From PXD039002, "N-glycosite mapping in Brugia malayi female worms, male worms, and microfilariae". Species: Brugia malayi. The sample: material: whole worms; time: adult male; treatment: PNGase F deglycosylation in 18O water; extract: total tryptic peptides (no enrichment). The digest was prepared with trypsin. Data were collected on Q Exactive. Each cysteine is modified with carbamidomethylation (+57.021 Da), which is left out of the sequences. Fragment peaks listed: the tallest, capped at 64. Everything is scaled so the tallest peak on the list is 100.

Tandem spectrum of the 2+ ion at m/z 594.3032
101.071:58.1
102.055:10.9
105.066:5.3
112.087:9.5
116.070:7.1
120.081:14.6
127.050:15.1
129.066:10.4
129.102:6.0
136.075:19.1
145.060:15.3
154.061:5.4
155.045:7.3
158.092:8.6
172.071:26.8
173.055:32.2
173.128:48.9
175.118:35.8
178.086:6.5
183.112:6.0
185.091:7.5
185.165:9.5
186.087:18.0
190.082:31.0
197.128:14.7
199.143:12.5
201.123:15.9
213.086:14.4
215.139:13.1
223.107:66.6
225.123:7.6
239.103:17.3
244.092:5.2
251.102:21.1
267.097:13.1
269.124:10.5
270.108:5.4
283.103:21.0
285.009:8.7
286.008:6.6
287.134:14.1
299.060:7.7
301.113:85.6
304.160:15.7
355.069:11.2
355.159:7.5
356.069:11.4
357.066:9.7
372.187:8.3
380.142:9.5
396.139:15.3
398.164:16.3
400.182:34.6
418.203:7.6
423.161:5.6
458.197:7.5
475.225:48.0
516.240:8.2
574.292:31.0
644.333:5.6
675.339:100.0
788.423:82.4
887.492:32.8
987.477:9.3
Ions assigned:
y1 +R 175.118
y2 +E 304.160
y3 +N 418.203
y4 +G 475.225
y5 +V 574.292
y6 +T 675.339
y7 +I 788.423
y8 +V 887.492
b2 +DG 173.055
b3 +Q 301.113
b4 +V 400.182
y1-17 158.092
y2-17 287.134
y4-17 458.197
b2-18 155.045
b3-18 283.103
a2 145.060
a4 372.187
int(GN) 172.071
int(TV-28) 173.128
int(TV-18) 183.112
int(GQ) 186.087
int(IT-18) 197.128
int(TV) 201.123
int(IT) 215.139
int(NE) 244.092
Q immonium 101.071
E immonium 102.055
R-17 immonium 112.087
Sequences that fit:
#1 DGQVITVGNER	99%
PTMs: none; Monoisotopic mass: 1186.5942 Da; Mass error: -2.0 ppm; Explained intensity: 65%; Stretches of unproven order: D1-G2